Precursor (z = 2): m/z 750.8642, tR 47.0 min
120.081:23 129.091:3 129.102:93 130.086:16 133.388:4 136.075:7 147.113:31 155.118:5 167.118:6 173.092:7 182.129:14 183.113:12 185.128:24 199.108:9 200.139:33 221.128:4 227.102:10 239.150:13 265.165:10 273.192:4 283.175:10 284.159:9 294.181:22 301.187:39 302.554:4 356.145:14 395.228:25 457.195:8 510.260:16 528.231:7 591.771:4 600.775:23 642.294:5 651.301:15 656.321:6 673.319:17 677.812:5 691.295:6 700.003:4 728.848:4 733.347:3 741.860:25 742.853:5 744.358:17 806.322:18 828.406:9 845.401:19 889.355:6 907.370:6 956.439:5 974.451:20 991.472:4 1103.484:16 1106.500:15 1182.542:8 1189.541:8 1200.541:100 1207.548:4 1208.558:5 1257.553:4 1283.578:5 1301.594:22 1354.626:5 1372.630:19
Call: KATPEETAYDTFK
Confidence in the match: 0.99
Formula: C67H101N15O24
Precursor error: -0.4 ppm
Backbone bonds with an ion: 12 of 12
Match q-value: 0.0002
Residues whose order the peaks leave open: none
Labelled peaks: imm F at 120.08, y1-H2O at 129.10, y1-NH3 at 130.09, imm Y at 136.08, y1 at 147.11, internal AT at 173.09, b2-H2O at 182.13, b2-NH3 at 183.11, internal TP at 199.11, b2 at 200.14, internal PE at 227.10, a3 at 273.19, b3-H2O at 283.18, b3-NH3 at 284.16, y2 at 294.18, b3 at 301.19, internal PEE at 356.15, y3 at 395.23, internal TPEE at 457.20, y4 at 510.26, internal PEETA at 528.23, y10-H2O²⁺ at 591.77, y10²⁺ at 600.78, y11-H2O²⁺ at 642.29, y11²⁺ at 651.30, b6 at 656.32, y5 at 673.32, b12²⁺ at 677.81, internal PEETAY at 691.30, p-H2O²⁺ at 741.86, y6 at 744.36, b8 at 828.41, y7 at 845.40, y8-H2O at 956.44, y8 at 974.45, b9 at 991.47, y9 at 1103.48, b10 at 1106.50, y10-H2O at 1182.54, b11-H2O at 1189.54, y10 at 1200.54, b11 at 1207.55, b11 13C at 1208.56, y11-H2O at 1283.58, y11 at 1301.59, b12 at 1354.63, y12 at 1372.63

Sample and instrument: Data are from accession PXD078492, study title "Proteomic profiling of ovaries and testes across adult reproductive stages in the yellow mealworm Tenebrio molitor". Sample: Tenebrio molitor. Sample details: material: ovary; time: 1 days post-eclosion. Digested with trypsin. Spectra were acquired by HCD fragmentation; the instrument was Q Exactive HF.